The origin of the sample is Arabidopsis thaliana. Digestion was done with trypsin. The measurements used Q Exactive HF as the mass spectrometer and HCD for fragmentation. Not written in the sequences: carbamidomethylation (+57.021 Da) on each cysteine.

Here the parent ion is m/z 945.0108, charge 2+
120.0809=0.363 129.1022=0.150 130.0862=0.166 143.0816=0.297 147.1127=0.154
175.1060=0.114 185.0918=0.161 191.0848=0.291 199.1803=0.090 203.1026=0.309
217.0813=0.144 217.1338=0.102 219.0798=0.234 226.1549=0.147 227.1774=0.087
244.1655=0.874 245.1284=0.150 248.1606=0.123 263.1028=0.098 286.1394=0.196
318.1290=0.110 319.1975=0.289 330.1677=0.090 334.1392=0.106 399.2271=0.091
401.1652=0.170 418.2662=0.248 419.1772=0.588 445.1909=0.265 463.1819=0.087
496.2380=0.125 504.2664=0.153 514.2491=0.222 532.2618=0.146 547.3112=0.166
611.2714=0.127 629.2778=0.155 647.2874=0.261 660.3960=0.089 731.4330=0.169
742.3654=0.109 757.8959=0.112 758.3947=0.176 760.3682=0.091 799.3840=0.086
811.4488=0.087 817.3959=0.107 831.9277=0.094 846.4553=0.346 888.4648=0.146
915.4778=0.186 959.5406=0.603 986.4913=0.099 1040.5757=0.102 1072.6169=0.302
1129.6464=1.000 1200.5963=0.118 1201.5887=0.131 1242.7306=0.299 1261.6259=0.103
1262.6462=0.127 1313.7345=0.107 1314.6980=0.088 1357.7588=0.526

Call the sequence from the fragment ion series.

The precursor ion (m/z 945.0108, charge 2+) has a neutral mass of 1888.007 Da.

Take water plus a proton (19.018) as the start and read the y series from the C-terminus:
y1 147.1127: +128.0949 = K
y2 248.1606: +101.0479 = T
y3 319.1975: +71.0369 = A
y4 418.2662: +99.0687 = V
y5 547.3112: +129.0450 = E
y6 660.3960: +113.0848 = L/I
y7 731.4330: +71.0370 = A
y8 846.4553: +115.0223 = D
y9 959.5406: +113.0853 = L/I
y10 1072.6169: +113.0763 = L/I
y11 1129.6464: +57.0295 = G
y12 1242.7306: +113.0842 = L/I
y13 1357.7588: +115.0282 = D
MH+ - last y ion: 531.26 = a stretch of undetermined residues

b ladder (N-terminus first), start = proton (1.007):
b2 203.1026: +202.0953 = a gap that could be A + M, or T + T
b4 419.1772: +216.0746 = a gap that could be D + T, or E + S
b5 532.2618: +113.0846 = L/I
b6 647.2874: +115.0256 = D
b7 760.3682: +113.0808 = L/I
b8 817.3959: +57.0277 = G

So far the sequence reads (202.0953 Da)(216.0746 Da)LDLGLLDALEVATK, with masses in place of the unread parts. Read L as L or I.

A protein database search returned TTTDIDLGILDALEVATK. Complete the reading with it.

202.0953 Da is TT, whose residues add up to 202.095.
216.0746 Da is TD, whose residues add up to 216.075.
Calculated mass 1888.004 Da; observed 1888.007 Da.

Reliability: confident
Fragment ions: y1-H2O (129.1022); y1-NH3 (130.0862); y1 (147.1127); a2 (175.1060); b2-H2O (185.0918); IL-CO internal (199.1803); b2 (203.1026); TD internal (217.0813); IL internal (227.1774); y2 (248.1606); b3-H2O (286.1394); TTD internal (318.1290); y3 (319.1975); TDI internal (330.1677); IDLG internal (399.2271); b4-H2O (401.1652); y4 (418.2662); b4 (419.1772); TDID internal (445.1909); a5 (504.2664); b5-H2O (514.2491); b5 (532.2618); y5 (547.3112); b6-H2O (629.2778); b6 (647.2874); y6 (660.3960); y7 (731.4330); b7-H2O (742.3654); b7 (760.3682); b8-H2O (799.3840); b8 (817.3959); y8 (846.4553); y9 (959.5406); y10 (1072.6169); y11 (1129.6464); y12 (1242.7306); y13 (1357.7588)